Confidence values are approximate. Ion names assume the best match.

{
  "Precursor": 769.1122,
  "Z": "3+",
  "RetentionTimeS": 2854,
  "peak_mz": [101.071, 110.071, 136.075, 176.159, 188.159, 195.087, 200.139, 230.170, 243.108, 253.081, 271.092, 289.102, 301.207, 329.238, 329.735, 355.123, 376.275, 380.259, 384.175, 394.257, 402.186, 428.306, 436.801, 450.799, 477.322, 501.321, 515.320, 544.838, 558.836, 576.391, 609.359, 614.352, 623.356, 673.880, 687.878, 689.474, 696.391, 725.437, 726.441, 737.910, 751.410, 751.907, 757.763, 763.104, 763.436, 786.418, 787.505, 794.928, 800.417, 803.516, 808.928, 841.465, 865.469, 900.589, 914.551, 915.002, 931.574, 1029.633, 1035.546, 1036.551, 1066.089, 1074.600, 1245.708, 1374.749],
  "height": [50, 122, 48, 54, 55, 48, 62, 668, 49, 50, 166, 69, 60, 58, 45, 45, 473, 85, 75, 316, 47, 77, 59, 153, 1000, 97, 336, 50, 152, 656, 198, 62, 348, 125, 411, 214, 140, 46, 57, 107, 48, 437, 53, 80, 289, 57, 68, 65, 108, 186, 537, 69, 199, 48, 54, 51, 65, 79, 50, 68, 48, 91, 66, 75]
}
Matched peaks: 101.071 = imm Q; 230.170 = cleaved tag; 243.108 = int(QN); 301.207 = b1; 329.735 = b2 2+; 376.275 = y1; 394.257 = b3 2+; 450.799 = b4 2+; 477.322 = y2; 515.320 = b5 2+; 558.836 = b6 2+; 576.391 = y3; 614.352 = b7-H2O 2+; 623.356 = b7 2+; 687.878 = b8 2+; 689.474 = y4; 751.907 = b9 2+; 763.104 = p-H2O 3+; 763.436 = p-NH3 3+; 787.505 = b3; 800.417 = b10-NH3 2+; 803.516 = y5; 808.928 = b10 2+; 865.469 = b11 2+; 900.589 = b4; 914.551 = y6-NH3; 915.002 = b12 2+; 931.574 = y6; 1029.633 = b5; 1245.708 = b7; 1374.749 = b8
Sequences that fit:
1. (+229.16)-AK(+229.16)EIESEEQNLVTK(+229.16), probability 0.99
Mods: a TMT 6/10/11-plex tag on the N-terminus, a TMT 6/10/11-plex tag on K2 and a TMT 6/10/11-plex tag on K14; Molecular formula: C92[13C]12H176N21[15N]3O33; Calculated mass: 2304.3145 Da; Precursor mass error: +0.1 ppm; Intensity explained: 75%; Bonds covered: 13 of 13; Source protein: Delta(14)-sterol reductase LBR (Lbr, Q3U9G9); Position in protein: 187-200; Protein's organism: Mus musculus; Precursor neutral mass: 2304.315 Da; Residues whose order the peaks leave open: none

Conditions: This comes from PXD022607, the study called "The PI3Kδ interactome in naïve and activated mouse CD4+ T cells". The analysed material came from Mus musculus. Proteins were cut into peptides with trypsin. Note that the data were acquired on Q Exactive Plus with HCD fragmentation.